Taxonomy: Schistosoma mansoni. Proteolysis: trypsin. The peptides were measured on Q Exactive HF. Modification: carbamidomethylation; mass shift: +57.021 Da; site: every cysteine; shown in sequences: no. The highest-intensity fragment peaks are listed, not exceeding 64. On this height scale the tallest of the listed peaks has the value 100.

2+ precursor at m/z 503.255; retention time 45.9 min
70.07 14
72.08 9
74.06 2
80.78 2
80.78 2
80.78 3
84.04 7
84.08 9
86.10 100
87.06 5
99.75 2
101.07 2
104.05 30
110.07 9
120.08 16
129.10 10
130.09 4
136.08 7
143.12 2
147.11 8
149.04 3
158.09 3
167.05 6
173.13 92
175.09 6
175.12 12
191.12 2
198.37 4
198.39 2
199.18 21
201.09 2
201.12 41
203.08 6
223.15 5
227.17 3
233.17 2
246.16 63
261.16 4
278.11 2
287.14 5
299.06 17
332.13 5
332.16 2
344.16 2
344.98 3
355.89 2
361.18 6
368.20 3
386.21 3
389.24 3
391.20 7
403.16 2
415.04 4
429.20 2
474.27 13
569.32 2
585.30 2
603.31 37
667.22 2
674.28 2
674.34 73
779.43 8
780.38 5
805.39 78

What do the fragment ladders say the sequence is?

For precursor m/z 503.255 and charge 2+: neutral mass 1004.495 Da.

Take water plus a proton (19.018) as the start and read the y series from the C-terminus:
y1 175.12: +156.10 = R
y2 246.16: +71.04 = A
y3 361.18: +115.02 = D
y4 474.27: +113.09 = L/I
y5 603.31: +129.04 = E
y6 674.34: +71.03 = A
y7 805.39: +131.05 = M
Remaining mass between the last y ion and MH+: 200.11 = a gap that may be L/I + S, or T + V (this step gives no order)

The b-ion series, read from the N-terminus, with a start of 1.007 (one proton):
b2 201.12: +200.11 = a gap that may be L/I + S, or T + V (this step gives no order)
b3 332.16: +131.04 = M

Reading, N- to C-terminus: [200.11 Da]MAELDAR (unresolved stretches are given as masses). L = Leu or Ile.

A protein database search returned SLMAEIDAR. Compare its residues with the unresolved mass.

The gap of 200.11 is SL, calculated 200.116.
Whole peptide: calculated 1004.496 Da, measured 1004.495.

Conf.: 0.99
Annotated peaks: {"84.04": "imm(E-H2O)", "86.10": "imm(L/I)", "104.05": "imm(M)", "158.09": "y1-NH3", "173.13": "a2", "175.09": "int MA-CO", "175.12": "y1", "201.09": "int AE", "201.12": "b2", "203.08": "int MA", "246.16": "y2", "332.13": "int MAE", "332.16": "b3", "344.16": "y3-NH3", "361.18": "y3", "429.20": "int AEID", "474.27": "y4", "585.30": "y5-H2O", "603.31": "y5", "674.34": "y6", "805.39": "y7"}